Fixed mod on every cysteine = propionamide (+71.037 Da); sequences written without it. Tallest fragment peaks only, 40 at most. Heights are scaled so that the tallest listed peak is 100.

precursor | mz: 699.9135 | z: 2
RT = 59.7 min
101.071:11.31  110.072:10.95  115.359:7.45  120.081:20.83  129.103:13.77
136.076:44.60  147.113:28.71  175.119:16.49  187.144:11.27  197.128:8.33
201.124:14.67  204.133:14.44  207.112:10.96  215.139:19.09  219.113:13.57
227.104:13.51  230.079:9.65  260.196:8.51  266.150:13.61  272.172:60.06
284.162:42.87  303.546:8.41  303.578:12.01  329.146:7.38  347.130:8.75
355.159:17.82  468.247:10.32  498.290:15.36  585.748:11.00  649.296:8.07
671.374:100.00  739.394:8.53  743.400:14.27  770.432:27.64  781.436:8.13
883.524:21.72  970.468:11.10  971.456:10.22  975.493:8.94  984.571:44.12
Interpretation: ISTITLVPEQIGK [confident, 99%]
Elemental formula: C63H111N15O20 | Monoisotopic mass: 1397.8130 Da | Precursor mass error: -0.4 ppm | Cleavages seen: 7 of 12 | Protein: Target of myb1 like 1 membrane trafficking protein (TOM1L1, F1MY58)
Marked peaks: {"147.113": "y1", "204.133": "y2", "671.374": "y6", "770.432": "y7", "883.524": "y8", "984.571": "y9", "201.124": "b2", "129.103": "y1-H2O", "284.162": "b3-H2O", "498.290": "b5-H2O", "187.144": "internal TI-CO", "197.128": "internal VP", "215.139": "internal TI", "227.104": "internal PE", "355.159": "internal PEQ", "468.247": "internal PEQI", "101.071": "Imm-Q"}

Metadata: Source species: Bos taurus. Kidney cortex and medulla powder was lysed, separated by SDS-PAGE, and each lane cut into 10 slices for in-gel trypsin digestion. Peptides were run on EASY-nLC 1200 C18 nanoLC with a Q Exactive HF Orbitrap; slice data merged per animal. Experimental condition: strain: German Holstein; material: kidney cortex and medulla; medium: total mixed ration, 15% crude protein. Enzymatic digestion was performed using trypsin. Acquisition instrument: Q Exactive HF.